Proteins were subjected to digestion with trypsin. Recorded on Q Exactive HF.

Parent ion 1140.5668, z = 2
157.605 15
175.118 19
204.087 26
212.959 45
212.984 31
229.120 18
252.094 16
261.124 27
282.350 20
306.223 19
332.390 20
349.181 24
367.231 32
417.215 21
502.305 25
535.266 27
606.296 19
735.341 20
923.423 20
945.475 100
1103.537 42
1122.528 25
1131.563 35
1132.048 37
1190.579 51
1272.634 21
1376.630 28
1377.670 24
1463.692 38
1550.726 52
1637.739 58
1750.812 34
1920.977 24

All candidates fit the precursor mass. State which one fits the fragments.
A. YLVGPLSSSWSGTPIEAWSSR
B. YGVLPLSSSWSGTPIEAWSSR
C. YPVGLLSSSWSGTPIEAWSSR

C
b and y ions matched: 12 for A, 12 for B and 15 for C.

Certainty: 99%
Ion assignments:
175.12 y1
261.12 b2
349.18 y3
367.23 int(PVGL)
417.22 b4
535.27 y4
606.30 y5
735.34 y6
945.48 y8
1103.54 y10
1131.56 p-H2O++
1132.05 p-NH3++
1190.58 y11
1463.69 y13
1550.73 y14
1637.74 y15
1750.81 y16
1920.98 y18